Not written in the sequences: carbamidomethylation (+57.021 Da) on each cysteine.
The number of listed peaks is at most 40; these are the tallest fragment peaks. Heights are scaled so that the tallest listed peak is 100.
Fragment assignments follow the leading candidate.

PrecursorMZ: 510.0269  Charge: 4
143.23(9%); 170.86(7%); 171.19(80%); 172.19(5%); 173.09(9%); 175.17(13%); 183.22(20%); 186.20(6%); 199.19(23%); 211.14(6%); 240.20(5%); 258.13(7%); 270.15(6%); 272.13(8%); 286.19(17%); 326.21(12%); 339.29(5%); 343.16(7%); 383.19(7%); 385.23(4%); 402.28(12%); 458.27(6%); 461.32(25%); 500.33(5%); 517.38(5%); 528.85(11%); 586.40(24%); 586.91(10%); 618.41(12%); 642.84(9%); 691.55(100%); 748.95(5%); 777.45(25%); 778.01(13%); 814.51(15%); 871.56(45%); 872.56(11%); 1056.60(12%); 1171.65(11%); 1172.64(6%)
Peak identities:
175.17	y1
402.28	y3
517.38	y4
618.41	y5
814.51	y7
871.56	y8
1056.60	y10
528.85	y10^2
1171.65	y11
586.40	y11^2
642.84	y12^2
691.55	y13^2
461.32	y13^3
748.95	y14^2
777.45	y15^2
199.19	b2
186.20	b4^2
171.19	a2
343.16	a4
286.19	a3 or y2-NH3
872.56	y8 M+1
1172.64	y11 M+1
Assignment: VVDGLGDPIDGKGPVTDVKR (0.99)
Mods: none
Precursor error: -5.7 ppm
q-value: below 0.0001
Source protein: ATP synthase subunit alpha (AB1Y20_004605, A0AB34IZR1)
Position in protein: 177-196
Taxon: Prymnesium parvum

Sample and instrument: The sample under study is from Prymnesium parvum. Sample details: strain: 12B1; material: lyophilized cell pellet; extract: tryptic peptides (urea/SDS lysate). Digestion enzyme: trypsin. The mass spectrometer used was Orbitrap Fusion, with HCD as the fragmentation method. Fragment masses are of low resolution, good to about 0.5 m/z.